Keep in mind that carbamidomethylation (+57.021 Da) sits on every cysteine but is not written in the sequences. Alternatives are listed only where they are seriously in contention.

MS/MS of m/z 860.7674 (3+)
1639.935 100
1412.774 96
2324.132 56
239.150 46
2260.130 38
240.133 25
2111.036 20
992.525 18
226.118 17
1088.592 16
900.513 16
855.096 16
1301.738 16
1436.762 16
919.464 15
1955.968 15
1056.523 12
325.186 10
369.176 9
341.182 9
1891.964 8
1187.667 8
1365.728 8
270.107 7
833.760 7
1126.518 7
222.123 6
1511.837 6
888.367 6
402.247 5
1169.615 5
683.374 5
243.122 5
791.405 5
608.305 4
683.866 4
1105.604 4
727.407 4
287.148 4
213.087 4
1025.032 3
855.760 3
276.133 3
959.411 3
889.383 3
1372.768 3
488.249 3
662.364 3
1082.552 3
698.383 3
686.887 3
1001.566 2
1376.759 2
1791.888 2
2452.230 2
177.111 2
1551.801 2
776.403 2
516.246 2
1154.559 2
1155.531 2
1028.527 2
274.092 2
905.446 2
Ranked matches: {"QKPDGVFQEDAPVIHQEM[Oxidation]IGGLR": "99%"}
PTMs: oxidation on M18
Elemental formula: C112H178N32O36S
Theoretical neutral mass: 2579.2802 Da
Error: +0.1 ppm
Matched intensity: 52%
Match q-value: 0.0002
Protein match: Complement C3 (C3, P01024)
Protein's organism: Homo sapiens
Order not shown by the fragments: P3-V6, F7-E9, P12-V13, M18-I19, G20-R23
Interpreted peaks:
226.118: b4-H2O++
239.150: b2-H2O
240.133: b2-NH3
270.107: internal PDG
341.182: internal KPD
369.176: internal PDGV
402.247: y4
516.246: internal PDGVF
608.305: b6-NH3
662.364: y6
683.374: y12++
727.407: y7-CH4SO
776.403: y14++
791.405: y7
855.096: precursor-NH3+++
919.464: y8
992.525: y9-CH4SO
1056.523: y9
1105.604: y10-CH4SO
1126.518: b10-H2O
1169.615: y10
1301.738: y12-CH4SO
1365.728: y12
1372.768: y13-CH4SO
1436.762: y13
1551.801: y14
1791.888: y16-NH3
1891.964: y17-CH4SO
1955.968: y17
2260.130: y21-CH4SO
2324.132: y21
2452.230: y22

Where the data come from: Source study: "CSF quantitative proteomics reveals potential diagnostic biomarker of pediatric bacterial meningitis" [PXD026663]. This sample is of Homo sapiens origin. Recorded for this sample: material: cerebrospinal fluid. Digestion protease: trypsin. MS instrument: Q Exactive. Where isotope peaks gave a fragment's charge, it was converted to its singly charged m/z.